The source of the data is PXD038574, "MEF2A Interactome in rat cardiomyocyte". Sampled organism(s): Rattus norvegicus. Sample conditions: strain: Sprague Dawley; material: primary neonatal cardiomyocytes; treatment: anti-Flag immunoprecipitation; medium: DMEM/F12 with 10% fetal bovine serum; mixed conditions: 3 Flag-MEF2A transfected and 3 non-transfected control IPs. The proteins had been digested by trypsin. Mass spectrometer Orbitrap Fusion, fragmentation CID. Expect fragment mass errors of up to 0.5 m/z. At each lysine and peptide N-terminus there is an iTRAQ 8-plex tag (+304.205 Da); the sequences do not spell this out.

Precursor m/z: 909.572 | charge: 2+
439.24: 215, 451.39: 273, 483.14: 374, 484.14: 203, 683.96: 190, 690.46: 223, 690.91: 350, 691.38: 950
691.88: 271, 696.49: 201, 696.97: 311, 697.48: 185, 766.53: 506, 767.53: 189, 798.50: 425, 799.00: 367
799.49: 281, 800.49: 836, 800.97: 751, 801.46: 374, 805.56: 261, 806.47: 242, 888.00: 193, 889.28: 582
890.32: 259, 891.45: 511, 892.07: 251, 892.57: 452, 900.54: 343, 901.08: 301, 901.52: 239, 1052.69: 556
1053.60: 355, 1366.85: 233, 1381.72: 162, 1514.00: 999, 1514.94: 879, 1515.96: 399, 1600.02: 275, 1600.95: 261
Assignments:
| m/z | ion |
|---|---|
| 451.39 | y1 |
| 766.53 | y4 |
| 1052.69 | b4 |
| 900.54 | prec-H2O^2 |
| 767.53 | y4+i |
| 1053.60 | b4+i |
Interpretation: SLKDITTK
P(correct): 80%
Also possible: something else, 20%